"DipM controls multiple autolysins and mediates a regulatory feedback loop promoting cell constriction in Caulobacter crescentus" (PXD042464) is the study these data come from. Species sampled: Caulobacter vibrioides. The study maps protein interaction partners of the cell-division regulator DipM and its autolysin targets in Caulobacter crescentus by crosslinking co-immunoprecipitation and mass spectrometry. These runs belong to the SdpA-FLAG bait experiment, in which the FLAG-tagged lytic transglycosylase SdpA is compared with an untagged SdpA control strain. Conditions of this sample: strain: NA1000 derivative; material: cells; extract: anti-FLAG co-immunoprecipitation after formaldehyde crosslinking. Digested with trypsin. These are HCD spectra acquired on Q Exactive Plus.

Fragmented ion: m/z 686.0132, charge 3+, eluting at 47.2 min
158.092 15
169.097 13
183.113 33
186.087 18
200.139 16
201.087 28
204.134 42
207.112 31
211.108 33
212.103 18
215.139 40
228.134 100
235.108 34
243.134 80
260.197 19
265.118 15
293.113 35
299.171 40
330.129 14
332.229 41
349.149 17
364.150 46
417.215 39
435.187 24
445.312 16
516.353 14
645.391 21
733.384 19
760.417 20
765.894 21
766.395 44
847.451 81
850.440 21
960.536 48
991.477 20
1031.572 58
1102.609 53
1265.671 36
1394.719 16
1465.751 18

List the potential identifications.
{"INAYEAEYAALSDEALKGK": 0.99}

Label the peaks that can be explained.
mz,ion
204.134,y(2)
332.229,y(3)
445.312,y(4)
516.353,y(5)
645.391,y(6)
760.417,y(7)
847.451,y(8)
960.536,y(9)
1031.572,y(10)
1102.609,y(11)
1265.671,y(12)
1394.719,y(13)
1465.751,y(14)
733.384,y(14)^2
228.134,b(2)
299.171,b(3)
211.108,b(2)-17
200.139,a(2)
158.092,int NA-28
186.087,int NA
201.087,int EA
207.112,int AY-28
235.108,int AY
265.118,int YE-28
293.113,int YE
330.129,int EAE
349.149,int NAY
364.150,int AYE
435.187,int AYEA

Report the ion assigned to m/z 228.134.
m/z 228.134 is assigned as b(2), that is, the first 2 residues (IN), charge 1+.